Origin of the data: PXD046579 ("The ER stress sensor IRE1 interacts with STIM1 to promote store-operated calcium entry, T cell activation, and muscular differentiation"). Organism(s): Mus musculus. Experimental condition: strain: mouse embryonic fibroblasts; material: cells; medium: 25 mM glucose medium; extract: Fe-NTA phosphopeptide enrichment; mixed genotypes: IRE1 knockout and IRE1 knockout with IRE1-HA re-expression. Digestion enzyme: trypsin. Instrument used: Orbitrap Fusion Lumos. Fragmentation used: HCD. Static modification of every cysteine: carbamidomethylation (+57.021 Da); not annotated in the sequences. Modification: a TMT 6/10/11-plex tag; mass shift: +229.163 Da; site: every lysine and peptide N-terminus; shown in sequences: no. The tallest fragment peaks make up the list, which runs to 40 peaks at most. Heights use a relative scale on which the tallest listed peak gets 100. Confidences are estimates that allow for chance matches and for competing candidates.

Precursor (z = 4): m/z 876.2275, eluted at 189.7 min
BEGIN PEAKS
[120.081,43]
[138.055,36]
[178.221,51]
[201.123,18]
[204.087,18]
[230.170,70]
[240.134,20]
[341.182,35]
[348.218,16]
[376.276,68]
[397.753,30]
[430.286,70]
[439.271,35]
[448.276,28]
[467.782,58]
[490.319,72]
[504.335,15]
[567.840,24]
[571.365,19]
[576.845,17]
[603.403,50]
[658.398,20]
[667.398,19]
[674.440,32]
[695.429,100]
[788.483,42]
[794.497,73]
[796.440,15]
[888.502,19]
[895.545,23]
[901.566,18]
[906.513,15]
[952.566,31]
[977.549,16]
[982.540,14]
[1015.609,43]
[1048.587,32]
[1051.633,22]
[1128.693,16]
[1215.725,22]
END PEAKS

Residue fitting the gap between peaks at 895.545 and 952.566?
Subtraction gives 57.021, which matches the residue mass of glycine (G) (57.021).

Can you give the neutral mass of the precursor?
Computed: 3500.881 Da. Method: (m/z − 1.00728) × 4.

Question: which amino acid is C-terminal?
K (lysine).

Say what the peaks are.
y1 +K at 376.276, y2 +N at 490.319, y3 +I at 603.403, y4 +A at 674.440, y5 +N at 788.483, y6 +L at 901.566, y7 +N at 1015.609, y8 +I at 1128.693, y9 +S at 1215.725, b2 +TV at 430.286, b5 +PPA at 695.429, b6 +V at 794.497, b7 +T at 895.545, b8 +G at 952.566, b9 +V at 1051.633, internal VT at 201.123, imm. F at 120.081, cleaved tag at 230.170

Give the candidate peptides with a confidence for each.
1) TVPPAVTGVTFLSGGQSEEEASINLNAINK (confidence 99%)